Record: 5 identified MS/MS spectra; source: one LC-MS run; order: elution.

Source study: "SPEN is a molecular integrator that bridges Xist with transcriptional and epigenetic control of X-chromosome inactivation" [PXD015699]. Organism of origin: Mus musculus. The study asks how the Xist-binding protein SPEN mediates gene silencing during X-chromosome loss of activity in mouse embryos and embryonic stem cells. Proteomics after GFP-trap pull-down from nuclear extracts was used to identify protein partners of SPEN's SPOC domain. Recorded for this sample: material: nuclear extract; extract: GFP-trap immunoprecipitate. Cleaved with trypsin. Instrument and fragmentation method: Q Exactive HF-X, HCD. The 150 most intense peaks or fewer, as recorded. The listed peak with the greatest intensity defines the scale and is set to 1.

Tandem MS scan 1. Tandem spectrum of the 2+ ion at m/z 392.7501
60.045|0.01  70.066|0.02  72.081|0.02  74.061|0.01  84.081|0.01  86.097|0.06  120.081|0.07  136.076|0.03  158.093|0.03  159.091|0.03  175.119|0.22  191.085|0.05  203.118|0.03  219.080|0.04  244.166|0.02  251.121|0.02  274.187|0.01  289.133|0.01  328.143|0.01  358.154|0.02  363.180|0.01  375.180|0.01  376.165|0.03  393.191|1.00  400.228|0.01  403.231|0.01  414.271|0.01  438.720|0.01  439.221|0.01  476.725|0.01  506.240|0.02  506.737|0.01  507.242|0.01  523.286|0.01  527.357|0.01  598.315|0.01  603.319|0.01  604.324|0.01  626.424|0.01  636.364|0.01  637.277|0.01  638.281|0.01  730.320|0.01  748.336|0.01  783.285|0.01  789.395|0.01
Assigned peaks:
| m/z | ion |
|---|---|
| 244.166 | y2 +PK |
| 414.271 | y4 +AV |
| 527.357 | y5 +L |
| 626.424 | y6 +V |
| 74.061 | a1 |
| 70.066 | P immonium |
| 72.081 | V immonium |
| 84.081 | K-NH3 immonium |
| 86.097 | L/I immonium |
Possible identities:
1) TGVLAVPK	probable
Molecular formula: C36H65N9O10 | Theoretical neutral mass: 783.4854 Da | Observed mass: 783.486 Da

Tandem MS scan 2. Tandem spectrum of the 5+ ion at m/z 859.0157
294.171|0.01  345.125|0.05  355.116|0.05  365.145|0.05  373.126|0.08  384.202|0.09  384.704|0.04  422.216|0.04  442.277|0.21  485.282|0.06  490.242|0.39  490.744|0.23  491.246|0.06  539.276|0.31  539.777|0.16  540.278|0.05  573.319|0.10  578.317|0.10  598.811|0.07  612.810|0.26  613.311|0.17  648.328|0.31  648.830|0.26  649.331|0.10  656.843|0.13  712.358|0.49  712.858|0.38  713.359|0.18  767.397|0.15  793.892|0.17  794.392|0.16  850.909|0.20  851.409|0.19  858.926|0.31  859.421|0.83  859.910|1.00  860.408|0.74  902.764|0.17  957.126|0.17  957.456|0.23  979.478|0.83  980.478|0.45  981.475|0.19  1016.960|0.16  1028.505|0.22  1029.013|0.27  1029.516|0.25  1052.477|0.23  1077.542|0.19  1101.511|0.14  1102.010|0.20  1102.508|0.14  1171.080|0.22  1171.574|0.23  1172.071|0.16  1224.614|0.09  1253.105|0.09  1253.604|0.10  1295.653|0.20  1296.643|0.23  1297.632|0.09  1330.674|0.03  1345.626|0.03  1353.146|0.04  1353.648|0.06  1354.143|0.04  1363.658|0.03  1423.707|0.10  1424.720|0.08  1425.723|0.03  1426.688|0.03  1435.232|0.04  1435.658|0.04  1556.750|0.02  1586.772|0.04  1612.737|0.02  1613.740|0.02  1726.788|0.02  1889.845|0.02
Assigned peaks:
| m/z | ion |
|---|---|
| 442.277 | y4 |
| 573.319 | y5 +M |
| 767.397 | y7 +GH |
| 384.202 | y7++ |
| 979.478 | y9 +PD |
| 490.242 | y9++ |
| 1028.505 | y19++ |
| 1171.080 | y22++ +GDI |
| 1353.146 | y25++ +NSY |
| 422.216 | b4 |
| 578.317 | b5 +R |
| 1077.542 | b10 |
| 539.276 | b10++ |
| 1224.614 | b11 +F |
| 612.810 | b11++ |
| 1295.653 | b12 +A |
| 648.328 | b12++ |
| 1423.707 | b13 +Q |
| 712.358 | b13++ |
| 1586.772 | b14 +Y |
| 793.892 | b14++ |
| 850.909 | b15++ +N |
| 365.145 | int YNS |
| 384.704 | y7++ isotope |
| 490.744 | y9++ isotope |
| 491.246 | y9++ 2nd isotope |
| 539.777 | b10++ isotope |
| 540.278 | b10++ 2nd isotope |
| 613.311 | b11++ isotope |
| 648.830 | b12++ isotope |
| 649.331 | b12++ 2nd isotope |
| 712.858 | b13++ isotope |
| 713.359 | b13++ 2nd isotope |
| 794.392 | b14++ isotope |
| 851.409 | b15++ isotope |
| 980.478 | y9 isotope |
| 981.475 | y9 2nd isotope |
| 1029.013 | y19++ isotope |
| 1029.516 | y19++ 2nd isotope |
| 1171.574 | y22++ isotope |
| 1172.071 | y22++ 2nd isotope |
| 1353.648 | y25++ isotope |
| 1354.143 | y25++ 2nd isotope |
| 1424.720 | b13 isotope |
| 1425.723 | b13 2nd isotope |
Possible identities:
1) NGLHRPVSTDFAQYNSYGDISGGVRDYQTLPDGHMPAVR	probable
Molecular formula: C186H280N56O60S | Theoretical neutral mass: 4290.0301 Da | Observed mass: 4290.042 Da

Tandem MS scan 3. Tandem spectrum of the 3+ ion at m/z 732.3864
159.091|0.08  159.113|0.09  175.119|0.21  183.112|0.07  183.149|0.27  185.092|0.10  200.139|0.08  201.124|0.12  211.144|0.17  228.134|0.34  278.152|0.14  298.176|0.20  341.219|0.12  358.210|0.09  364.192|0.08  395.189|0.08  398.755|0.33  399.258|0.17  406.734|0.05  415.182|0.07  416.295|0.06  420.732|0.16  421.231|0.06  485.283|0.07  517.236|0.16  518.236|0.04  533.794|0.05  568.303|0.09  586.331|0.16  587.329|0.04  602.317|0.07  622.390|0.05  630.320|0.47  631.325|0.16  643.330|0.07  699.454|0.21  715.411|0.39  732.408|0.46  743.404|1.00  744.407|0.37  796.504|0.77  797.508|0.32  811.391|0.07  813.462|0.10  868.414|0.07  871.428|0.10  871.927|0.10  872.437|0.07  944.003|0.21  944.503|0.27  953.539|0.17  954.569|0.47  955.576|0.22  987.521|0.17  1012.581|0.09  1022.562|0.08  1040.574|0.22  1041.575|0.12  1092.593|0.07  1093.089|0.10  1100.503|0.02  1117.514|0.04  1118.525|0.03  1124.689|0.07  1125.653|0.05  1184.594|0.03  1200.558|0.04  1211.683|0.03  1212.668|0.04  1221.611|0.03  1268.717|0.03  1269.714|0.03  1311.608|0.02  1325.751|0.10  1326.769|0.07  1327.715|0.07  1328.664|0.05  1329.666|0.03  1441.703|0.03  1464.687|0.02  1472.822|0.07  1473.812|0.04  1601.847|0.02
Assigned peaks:
| m/z | ion |
|---|---|
| 278.152 | y2 +MK |
| 643.330 | y5 +HLD |
| 1200.558 | y9 |
| 1441.703 | y11 +LQ |
| 871.428 | y14++ +GDK |
| 228.134 | b2 +LN |
| 341.219 | b3 +L |
| 200.139 | a2 |
| 159.091 | W immonium |
| 871.927 | y14++ isotope |
| 872.437 | y14++ 2nd isotope |
Possible identities:
1) LNLIGDKLQWFHSHLDMK	probable
Molecular formula: C101H155N27O26S | Theoretical neutral mass: 2194.1357 Da | Observed mass: 2194.137 Da
Another precursor seems to contribute: SSRGELIPISPSTEFGGSGIGTPPSVLKR (4+, m/z 732.40): y1 175.119, y3 416.295, b5 517.236, b6 630.320, y6 699.454, b7 743.404, y7 796.504, b9 953.539, y9 954.569, b10 1040.574, y14 1325.751, y15 1472.822

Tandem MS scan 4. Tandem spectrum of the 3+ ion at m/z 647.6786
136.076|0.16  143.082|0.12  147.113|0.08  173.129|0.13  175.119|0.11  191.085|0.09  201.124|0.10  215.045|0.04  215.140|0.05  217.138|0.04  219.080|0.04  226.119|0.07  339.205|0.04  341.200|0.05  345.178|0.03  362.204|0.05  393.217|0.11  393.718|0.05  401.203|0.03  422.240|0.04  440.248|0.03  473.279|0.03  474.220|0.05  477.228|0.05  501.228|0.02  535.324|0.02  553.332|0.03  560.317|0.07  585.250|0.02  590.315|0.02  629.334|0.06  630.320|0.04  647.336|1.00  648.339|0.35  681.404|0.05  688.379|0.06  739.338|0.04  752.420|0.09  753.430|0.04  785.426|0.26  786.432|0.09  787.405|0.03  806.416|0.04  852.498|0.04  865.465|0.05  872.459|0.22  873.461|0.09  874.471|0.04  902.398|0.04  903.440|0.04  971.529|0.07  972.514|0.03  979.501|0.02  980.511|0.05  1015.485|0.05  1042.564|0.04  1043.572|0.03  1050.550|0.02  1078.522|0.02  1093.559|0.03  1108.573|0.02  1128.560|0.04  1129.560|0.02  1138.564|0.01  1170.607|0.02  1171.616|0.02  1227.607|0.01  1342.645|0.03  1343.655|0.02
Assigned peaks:
| m/z | ion |
|---|---|
| 175.119 | y1 +R |
| 473.279 | y4 +LQG |
| 560.317 | y5 +S |
| 688.379 | y6 +Q |
| 785.426 | y7 +P |
| 393.217 | y7++ |
| 872.459 | y8 +S |
| 971.529 | y9 +V |
| 1042.564 | y10 +A |
| 219.080 | b2 +SM |
| 191.085 | a2 |
| 226.119 | int PAG |
| 339.205 | int PAGL |
| 440.248 | int PAGLT |
| 553.332 | int PAGLTL |
| 393.718 | y7++ isotope |
| 786.432 | y7 isotope |
| 873.461 | y8 isotope |
| 874.471 | y8 2nd isotope |
| 1043.572 | y10 isotope |
Possible identities:
1) SMPAGLTLQAVSPQSLQGR	confident
Molecular formula: C82H141N25O27S | Theoretical neutral mass: 1940.0149 Da | Observed mass: 1940.014 Da

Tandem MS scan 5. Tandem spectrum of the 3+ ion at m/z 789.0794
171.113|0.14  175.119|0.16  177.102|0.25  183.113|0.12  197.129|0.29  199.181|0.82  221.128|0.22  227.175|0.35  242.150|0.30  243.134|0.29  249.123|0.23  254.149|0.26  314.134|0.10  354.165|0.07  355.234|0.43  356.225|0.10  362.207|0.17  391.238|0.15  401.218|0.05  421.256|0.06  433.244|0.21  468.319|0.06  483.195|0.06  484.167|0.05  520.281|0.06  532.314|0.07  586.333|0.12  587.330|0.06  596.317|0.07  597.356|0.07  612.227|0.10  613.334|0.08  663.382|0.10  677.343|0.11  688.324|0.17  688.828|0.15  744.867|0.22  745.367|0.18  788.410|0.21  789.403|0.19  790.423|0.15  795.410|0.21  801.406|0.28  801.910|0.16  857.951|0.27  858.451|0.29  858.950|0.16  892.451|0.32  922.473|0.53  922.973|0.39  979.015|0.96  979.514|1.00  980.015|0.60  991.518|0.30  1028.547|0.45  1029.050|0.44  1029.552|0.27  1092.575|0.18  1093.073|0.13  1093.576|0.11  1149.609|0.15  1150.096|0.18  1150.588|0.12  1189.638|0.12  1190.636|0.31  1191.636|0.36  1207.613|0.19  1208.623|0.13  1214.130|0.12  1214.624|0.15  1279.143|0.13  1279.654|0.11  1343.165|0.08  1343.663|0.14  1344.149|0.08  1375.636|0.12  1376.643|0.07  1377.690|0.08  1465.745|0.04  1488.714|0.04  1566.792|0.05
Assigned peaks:
| m/z | ion |
|---|---|
| 175.119 | y1 +R |
| 421.256 | y3 +FV |
| 663.382 | y5 +EL |
| 892.451 | y7 +ND |
| 991.518 | y8 +V |
| 1207.613 | y10 +CI |
| 249.123 | b2 +TF |
| 362.207 | b3 +I |
| 433.244 | b4 +A |
| 532.314 | b5 +V |
| 221.128 | a2 |
| 1208.623 | y10 isotope |
Possible identities:
1) TFIAVPASNSGLCIVNDELFVR	probable
Molecular formula: C106H169N27O32S | Theoretical neutral mass: 2364.2148 Da | Observed mass: 2364.216 Da
Another precursor seems to contribute: LLQLEEENQVLELLIHRDGDFQELMK (4+, m/z 788.91): b2 227.175, b3 355.234, y3 391.238, b4 468.319, y4 520.281, b5 597.356, y6 795.410, y11 1375.636